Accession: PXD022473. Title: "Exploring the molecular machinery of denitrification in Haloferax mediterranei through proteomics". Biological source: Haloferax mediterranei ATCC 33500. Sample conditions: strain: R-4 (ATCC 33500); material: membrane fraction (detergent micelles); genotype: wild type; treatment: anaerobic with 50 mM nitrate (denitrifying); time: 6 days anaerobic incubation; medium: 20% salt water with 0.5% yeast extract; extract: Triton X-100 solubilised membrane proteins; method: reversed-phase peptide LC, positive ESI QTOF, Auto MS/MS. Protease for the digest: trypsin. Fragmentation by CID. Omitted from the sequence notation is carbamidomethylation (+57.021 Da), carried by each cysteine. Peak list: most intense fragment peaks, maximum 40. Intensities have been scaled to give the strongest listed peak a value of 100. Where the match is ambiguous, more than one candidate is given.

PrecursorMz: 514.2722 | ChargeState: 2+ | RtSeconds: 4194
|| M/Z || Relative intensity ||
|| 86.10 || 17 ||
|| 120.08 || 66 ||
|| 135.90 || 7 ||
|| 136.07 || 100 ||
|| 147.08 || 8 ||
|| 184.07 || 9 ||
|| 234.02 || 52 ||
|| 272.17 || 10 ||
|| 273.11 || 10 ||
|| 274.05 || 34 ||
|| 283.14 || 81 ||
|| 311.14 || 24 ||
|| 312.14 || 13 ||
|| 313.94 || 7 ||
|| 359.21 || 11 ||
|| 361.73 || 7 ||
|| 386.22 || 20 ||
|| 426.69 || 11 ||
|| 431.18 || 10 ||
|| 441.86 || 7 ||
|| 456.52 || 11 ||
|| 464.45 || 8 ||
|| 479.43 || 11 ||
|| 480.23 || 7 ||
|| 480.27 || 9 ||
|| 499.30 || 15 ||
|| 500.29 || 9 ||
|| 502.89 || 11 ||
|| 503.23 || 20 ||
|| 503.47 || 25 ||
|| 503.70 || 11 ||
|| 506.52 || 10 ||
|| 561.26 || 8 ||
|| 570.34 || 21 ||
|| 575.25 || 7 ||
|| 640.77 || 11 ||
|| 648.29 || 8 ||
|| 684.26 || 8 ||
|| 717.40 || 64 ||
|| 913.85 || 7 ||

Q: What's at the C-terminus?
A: Arginine [R].

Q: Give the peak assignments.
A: y2 +PR (272.17); y3 +N (386.22); y4 +L (499.30); y5 +A (570.34); y6 +F (717.40); y6 2+ (359.21); b2 +YF (311.14); a2 (283.14); Imm-L/I (86.10); Imm-F (120.08); Imm-Y (136.07)

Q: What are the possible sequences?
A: YFFALNPR (99%)

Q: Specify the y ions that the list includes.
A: y2, y3, y4, y5 and y6.

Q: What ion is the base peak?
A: m/z 136.07 represents Imm-Y, namely the immonium ion of tyrosine.

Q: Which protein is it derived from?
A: Lysine--tRNA ligase (lysS, I3R5Y4), residues 341 to 348.